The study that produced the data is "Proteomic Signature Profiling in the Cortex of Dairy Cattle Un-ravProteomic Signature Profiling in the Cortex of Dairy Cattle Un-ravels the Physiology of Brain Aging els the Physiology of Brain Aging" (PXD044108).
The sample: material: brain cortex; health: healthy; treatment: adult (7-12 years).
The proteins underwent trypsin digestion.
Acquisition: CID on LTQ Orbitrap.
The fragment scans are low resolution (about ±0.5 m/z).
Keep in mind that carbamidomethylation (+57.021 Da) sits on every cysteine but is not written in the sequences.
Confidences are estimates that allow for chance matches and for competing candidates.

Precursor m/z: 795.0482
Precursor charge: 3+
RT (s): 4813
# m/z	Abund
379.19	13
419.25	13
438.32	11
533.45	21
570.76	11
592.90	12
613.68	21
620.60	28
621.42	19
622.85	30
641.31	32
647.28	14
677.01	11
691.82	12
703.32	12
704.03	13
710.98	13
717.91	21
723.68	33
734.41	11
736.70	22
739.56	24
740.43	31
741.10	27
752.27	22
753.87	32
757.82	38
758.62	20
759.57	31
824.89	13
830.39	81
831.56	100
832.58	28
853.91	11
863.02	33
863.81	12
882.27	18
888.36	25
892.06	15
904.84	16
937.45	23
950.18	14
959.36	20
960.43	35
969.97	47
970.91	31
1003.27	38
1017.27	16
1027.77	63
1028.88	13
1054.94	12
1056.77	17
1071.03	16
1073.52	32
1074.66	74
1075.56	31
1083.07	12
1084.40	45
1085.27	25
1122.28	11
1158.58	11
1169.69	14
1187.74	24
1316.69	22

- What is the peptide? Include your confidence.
  SELDTIDSQHRVHEDIEMTK (confidence 0.99)

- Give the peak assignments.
  y(3) +MTK: 379.19
y(14)^2: 863.02
y(16)^2 +TI: 969.97
y(16)^3: 647.28
y(17)^2 +D: 1027.77
y(18)^2 +L: 1084.40
b(12)^2: 691.82
b(14)^2 +HE: 824.89
b(15)^2 +D: 882.27
b(17)^2 +IE: 1003.27

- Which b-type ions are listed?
  b12, b14, b15 and b17.

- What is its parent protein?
  Amino acid transporter (SLC1A2, A0A3Q1MR13), residues 510 to 529.